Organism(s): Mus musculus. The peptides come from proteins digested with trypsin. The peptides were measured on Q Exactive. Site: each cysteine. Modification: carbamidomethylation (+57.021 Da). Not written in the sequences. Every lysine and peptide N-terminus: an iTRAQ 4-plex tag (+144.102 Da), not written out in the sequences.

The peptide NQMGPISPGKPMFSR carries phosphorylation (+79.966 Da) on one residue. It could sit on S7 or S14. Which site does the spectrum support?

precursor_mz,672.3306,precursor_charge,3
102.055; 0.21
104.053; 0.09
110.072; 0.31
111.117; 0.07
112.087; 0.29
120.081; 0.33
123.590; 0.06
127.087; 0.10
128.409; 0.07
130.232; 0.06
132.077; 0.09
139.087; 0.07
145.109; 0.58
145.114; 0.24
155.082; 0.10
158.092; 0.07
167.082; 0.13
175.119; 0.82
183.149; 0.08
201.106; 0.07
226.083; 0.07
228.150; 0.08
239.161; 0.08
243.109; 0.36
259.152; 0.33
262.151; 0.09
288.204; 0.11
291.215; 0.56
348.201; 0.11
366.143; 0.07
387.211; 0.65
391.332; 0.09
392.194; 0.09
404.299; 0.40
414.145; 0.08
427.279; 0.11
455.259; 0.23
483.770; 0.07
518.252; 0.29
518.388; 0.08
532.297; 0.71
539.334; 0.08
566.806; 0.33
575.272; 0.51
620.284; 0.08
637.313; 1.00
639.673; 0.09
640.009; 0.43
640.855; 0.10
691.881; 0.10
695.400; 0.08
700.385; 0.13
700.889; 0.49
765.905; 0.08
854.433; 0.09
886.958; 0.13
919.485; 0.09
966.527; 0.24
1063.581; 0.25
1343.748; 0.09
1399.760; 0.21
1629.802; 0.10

Assigned site S7: NQMGPIS[Phospho]PGKPMFSR. When tested against y8++ at 532.297, y5 at 637.313 and y8 at 1063.581, the placement at S7 holds and the placement at S14 does not.

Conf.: very high, 99%
Peaks accounted for:
* 104.053 = imm(M)
* 112.087 = imm(R-NH3)
* 120.081 = imm(F)
* 127.087 = int GP-CO
* 145.109 = intact tag
* 155.082 = int GP
* 158.092 = y1-NH3
* 175.119 = y1
* 259.152 = b1
* 262.151 = y2
* 387.211 = b2
* 392.194 = y3-NH3
* 427.279 = int PGK
* 455.259 = y6++
* 483.770 = y7++
* 518.252 = b3
* 532.297 = y8++
* 566.806 = y9-H3PO4++
* 575.272 = b4
* 620.284 = y5-NH3
* 637.313 = y5
* 639.673 = prec-H3PO4+++
* 640.855 = b10-H3PO4++
* 700.385 = y12-H3PO4++
* 765.905 = y13-H3PO4++
* 854.433 = b7-H3PO4
* 966.527 = y7
* 1063.581 = y8
* 1399.760 = y12-H3PO4